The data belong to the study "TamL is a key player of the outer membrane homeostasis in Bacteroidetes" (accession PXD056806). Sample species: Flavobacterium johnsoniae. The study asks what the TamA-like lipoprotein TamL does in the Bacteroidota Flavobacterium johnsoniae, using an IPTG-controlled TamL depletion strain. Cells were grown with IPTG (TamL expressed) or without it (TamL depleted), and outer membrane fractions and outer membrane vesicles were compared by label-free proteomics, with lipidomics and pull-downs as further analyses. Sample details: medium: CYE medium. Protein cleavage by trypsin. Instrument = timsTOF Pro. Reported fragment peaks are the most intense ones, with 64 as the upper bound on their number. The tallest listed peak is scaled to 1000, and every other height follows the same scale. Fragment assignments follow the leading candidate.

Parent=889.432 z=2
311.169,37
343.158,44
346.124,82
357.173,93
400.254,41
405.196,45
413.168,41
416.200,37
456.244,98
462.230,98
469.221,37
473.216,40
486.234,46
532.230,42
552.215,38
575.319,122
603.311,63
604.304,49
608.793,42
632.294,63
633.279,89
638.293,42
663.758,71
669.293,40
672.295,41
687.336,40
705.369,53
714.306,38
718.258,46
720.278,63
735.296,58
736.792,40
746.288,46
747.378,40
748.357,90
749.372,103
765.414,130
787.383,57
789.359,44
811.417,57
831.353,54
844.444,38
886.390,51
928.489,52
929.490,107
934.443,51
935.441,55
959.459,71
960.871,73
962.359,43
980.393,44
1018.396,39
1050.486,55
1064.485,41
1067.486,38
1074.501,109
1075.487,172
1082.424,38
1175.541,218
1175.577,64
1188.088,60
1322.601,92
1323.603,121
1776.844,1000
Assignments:
- 357.173: b4
- 456.244: b5
- 469.221: y3
- 575.319: a6
- 603.311: b6
- 632.294: y4
- 844.444: y6
- 959.459: y7
- 1074.501: y8
- 1175.541: y9
- 1322.601: y10
- 1323.603: y10 iso1
First choice: IAGDVFTN(+0.98)DIVYYMR (prob. 98%)
PTMs: deamidation on N8; Chemical formula: C81H120N18O25S; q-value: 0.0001; Protein match: Cell shape-determining protein MreB (mreB, A0A1B2TXW2); Residues: 184-198; Measured neutral mass: 1776.849 Da; Stretches of unproven order: I1-D4, I10-V11, Y13-R15